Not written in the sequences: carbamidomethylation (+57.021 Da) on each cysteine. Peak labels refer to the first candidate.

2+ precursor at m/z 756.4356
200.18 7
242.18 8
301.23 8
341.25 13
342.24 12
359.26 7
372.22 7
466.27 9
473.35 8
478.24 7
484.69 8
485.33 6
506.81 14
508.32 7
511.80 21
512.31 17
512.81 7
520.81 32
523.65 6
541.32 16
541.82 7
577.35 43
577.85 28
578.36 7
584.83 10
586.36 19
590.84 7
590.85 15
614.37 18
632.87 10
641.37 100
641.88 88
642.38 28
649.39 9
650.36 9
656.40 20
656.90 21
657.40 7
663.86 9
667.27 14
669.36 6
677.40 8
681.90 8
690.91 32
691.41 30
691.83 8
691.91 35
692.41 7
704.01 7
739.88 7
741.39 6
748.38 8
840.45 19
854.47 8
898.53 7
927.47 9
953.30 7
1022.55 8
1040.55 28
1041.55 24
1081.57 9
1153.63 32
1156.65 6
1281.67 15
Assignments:
341.25 y3-H2O
359.26 y3
485.33 b5
520.81 b10^2
577.35 b11^2
586.36 a6
614.37 b6
641.37 b12^2
656.40 y12^2
690.91 b13^2
840.45 b8
898.53 y8
927.47 b9
1022.55 b10-H2O
1040.55 b10
1153.63 b11
1281.67 b12
Likeliest peptide: TVVGKEPESILQVL
How sure: confident, 99%
Modified residues: none | Elemental formula: C68H118N16O22 | Calculated mass: 1510.8607 Da | Share of listed intensity explained: 40% | Backbone bonds with an ion: 9 of 13 | Protein match: Aspartate aminotransferase, cytoplasmic (GOT1, P17174) | Position in protein: 272-285 | Organism: Homo sapiens | Precursor neutral mass: 1510.857 Da | Stretches of unproven order: T1-V2, V3-K5, P7-E8

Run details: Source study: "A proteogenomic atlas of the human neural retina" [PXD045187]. The sample under study is from Homo sapiens. The peptides come from proteins digested with chymotrypsin. Data acquired on timsTOF Pro 2. Fragment m/z values are accurate only to about 0.5.